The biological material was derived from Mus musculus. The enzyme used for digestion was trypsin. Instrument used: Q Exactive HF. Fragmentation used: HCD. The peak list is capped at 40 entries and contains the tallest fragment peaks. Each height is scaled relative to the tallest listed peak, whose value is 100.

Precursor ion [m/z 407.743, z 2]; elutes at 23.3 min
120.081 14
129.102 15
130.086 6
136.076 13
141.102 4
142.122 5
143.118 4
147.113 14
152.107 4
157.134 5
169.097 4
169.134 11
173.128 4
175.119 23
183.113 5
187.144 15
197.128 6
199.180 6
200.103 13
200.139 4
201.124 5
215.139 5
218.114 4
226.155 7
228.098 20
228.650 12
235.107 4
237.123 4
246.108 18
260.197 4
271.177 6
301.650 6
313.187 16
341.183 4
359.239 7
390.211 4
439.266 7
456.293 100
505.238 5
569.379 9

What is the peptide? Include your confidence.
SGTLPALR - 98%

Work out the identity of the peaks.
* 141.102 = internal PA-28
* 169.097 = internal PA
* 175.119 = y1
* 187.144 = internal TL-28
* 197.128 = internal TL-18
* 215.139 = internal TL
* 218.114 = a3
* 228.098 = b3-18
* 228.650 = y4(2+)
* 246.108 = b3
* 271.177 = y2-17
* 341.183 = b4-18
* 359.239 = y3
* 439.266 = y4-17
* 456.293 = y4
* 569.379 = y5

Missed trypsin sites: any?
Zero missed sites.

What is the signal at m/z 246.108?
That's b3 at m/z 246.108, in other words the first 3 residues (SGT), charge 1+.

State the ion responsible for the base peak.
The peak at m/z 456.293 is y4: the last 4 residues (PALR), charge 1+.

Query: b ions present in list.
b3.